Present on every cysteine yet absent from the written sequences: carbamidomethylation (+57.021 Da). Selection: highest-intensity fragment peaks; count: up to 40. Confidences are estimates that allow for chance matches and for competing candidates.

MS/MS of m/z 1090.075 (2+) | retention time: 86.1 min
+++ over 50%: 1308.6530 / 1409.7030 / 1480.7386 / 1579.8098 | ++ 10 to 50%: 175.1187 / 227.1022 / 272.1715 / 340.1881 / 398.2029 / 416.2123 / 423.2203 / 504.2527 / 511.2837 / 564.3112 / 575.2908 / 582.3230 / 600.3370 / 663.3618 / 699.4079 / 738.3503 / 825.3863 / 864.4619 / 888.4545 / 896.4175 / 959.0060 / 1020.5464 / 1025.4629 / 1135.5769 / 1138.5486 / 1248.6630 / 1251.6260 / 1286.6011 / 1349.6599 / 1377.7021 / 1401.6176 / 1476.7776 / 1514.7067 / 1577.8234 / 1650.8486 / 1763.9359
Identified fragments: 175.1187 y1, 504.2527 y5, 575.2908 y6, 738.3503 y7, 825.3863 y8, 896.4175 y9, 1025.4629 y10, 1138.5486 y11, 1251.6260 y12, 1308.6530 y13, 1409.7030 y14, 1480.7386 y15, 1579.8098 y16, 1650.8486 y17, 1763.9359 y18, 416.2123 b5, 600.3370 b7, 699.4079 b8, 959.0060 y20-17^2, 398.2029 b5-18, 511.2837 b6-18, 582.3230 b7-18
ID: STGVALAVATGLLEASYANTGGR
Confidence: 99%
Matched intensity: 67%
Bond coverage: 15 of 22
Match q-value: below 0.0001
Taxon: Nasonia vitripennis
Neutral mass: 2178.135 Da

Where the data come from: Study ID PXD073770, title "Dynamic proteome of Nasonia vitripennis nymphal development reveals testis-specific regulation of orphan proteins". The sample was obtained from Nasonia vitripennis. enzyme=trypsin. Which instrument? Q Exactive HF.